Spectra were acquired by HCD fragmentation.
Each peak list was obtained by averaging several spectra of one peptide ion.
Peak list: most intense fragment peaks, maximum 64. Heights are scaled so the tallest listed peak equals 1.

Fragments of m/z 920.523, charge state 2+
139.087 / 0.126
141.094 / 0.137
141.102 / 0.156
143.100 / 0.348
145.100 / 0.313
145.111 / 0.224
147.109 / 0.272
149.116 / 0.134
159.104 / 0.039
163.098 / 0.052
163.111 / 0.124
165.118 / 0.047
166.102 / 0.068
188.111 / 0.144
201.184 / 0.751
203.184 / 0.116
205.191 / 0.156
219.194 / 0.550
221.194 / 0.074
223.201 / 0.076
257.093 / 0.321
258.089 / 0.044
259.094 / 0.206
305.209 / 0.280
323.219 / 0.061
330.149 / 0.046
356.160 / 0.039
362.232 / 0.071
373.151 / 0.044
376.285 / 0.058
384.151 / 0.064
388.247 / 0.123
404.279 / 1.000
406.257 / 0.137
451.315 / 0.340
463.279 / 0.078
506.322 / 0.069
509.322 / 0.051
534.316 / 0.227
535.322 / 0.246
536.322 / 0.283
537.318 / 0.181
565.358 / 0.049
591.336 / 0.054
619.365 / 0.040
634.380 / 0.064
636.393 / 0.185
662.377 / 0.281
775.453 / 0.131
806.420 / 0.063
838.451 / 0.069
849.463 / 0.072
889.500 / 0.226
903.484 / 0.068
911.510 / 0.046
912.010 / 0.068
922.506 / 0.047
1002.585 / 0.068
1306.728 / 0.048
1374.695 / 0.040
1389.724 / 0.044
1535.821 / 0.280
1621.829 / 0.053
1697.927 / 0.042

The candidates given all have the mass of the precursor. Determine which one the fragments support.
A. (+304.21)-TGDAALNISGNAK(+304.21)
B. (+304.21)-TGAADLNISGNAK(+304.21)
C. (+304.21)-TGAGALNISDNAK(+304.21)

Answer: C
The counts of b and y ions that match are 5 for A, 7 for B and 13 for C.

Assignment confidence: near certain, 99%
Matched peaks: whole tag 305.209; b1 406.257; y1 451.315; b2 463.279; a3 506.322; b3 534.316; b4 591.336; y3-17 619.365; a5 634.380; y3 636.393; b5 662.377; b6 775.453; y5 838.451; b7 889.500; precursor-18^2+ 911.510; precursor-17^2+ 912.010; b8 1002.585; y10 1306.728; b12 1389.724